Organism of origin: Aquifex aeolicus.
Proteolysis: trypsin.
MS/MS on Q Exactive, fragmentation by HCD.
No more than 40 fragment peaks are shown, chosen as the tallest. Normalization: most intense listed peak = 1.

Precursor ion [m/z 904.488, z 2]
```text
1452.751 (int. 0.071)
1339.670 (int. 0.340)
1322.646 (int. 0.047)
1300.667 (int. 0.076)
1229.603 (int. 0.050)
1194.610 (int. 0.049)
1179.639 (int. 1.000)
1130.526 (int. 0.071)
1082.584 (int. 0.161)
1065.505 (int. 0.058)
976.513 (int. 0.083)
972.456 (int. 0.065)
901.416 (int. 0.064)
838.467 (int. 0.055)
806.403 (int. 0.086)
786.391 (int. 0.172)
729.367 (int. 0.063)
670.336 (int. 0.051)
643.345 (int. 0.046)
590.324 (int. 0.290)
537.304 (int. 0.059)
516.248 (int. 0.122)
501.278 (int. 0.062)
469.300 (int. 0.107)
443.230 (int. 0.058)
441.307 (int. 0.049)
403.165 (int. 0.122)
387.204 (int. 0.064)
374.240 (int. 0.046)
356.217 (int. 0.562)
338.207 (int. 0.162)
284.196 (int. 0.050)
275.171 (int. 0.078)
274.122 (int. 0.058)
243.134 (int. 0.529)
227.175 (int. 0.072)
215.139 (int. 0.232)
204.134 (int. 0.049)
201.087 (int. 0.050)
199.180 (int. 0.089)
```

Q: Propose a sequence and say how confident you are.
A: EILIC[Carbamidomethyl]PPFTSLYVAGK, 99%

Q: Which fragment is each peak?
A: 199.180: int. IL-CO, 204.134: y2+, 215.139: a2+, 227.175: int. IL, 243.134: b2+, 274.122: int. IC[Carbamidomethyl], 275.171: y3+, 338.207: b3-H2O+, 356.217: b3+, 374.240: y4+, 387.204: int. LIC[Carbamidomethyl], 441.307: a4+, 443.230: int. PPFT, 469.300: b4+, 537.304: y5+, 590.324: y11++, 643.345: int. PPFTSL, 670.336: y12++, 838.467: y8+, 1082.584: y10+, 1179.639: y11+, 1322.646: y12-NH3+, 1339.670: y12+, 1452.751: y13+